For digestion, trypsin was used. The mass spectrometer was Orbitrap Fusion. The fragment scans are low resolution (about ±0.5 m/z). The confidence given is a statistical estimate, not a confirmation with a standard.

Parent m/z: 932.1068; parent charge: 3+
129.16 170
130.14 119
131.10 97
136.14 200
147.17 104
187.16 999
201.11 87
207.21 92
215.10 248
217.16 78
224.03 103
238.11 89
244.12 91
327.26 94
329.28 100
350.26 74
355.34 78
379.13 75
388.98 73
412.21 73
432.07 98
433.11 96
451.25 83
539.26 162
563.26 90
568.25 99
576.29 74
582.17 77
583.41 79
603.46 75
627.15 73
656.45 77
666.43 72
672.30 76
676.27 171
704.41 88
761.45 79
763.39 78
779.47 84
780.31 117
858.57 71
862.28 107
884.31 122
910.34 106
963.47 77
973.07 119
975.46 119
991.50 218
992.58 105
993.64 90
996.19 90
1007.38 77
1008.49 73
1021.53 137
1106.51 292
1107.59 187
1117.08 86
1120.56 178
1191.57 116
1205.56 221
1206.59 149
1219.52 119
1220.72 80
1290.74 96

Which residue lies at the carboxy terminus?
Arginine (R).

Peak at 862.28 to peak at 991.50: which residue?
Measured gap 129.22 versus residue mass 129.04: a match to glutamate (E).

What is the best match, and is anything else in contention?
1) TLSFDTSKLNQPGSIVDEGEHC(+57.02)FGR - confident

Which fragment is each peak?
187.16 -> a2, 215.10 -> b2 or y2-NH3, 379.13 -> y3, 539.26 -> y4, 603.46 -> y10²⁺, 676.27 -> y5, 780.31 -> y14²⁺, 862.28 -> y7, 975.46 -> b9-H2O, 991.50 -> y8, 992.58 -> y8 13C, 1106.51 -> y9, 1205.56 -> y10, 1206.59 -> y10 13C, 1290.74 -> y23²⁺

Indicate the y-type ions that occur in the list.
y3, y4, y5, y7, y8, y9, y10, y14 and y23.

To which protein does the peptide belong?
Rab11 family-interacting protein 2 (Rab11fip2, A0A8I6A8W0), residues 275 to 299 (other genes whose proteins hold it: 1).

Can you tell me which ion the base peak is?
Ion: a2. m/z: 187.16. Corresponds to the first 2 residues (TL), charge 1+, minus CO.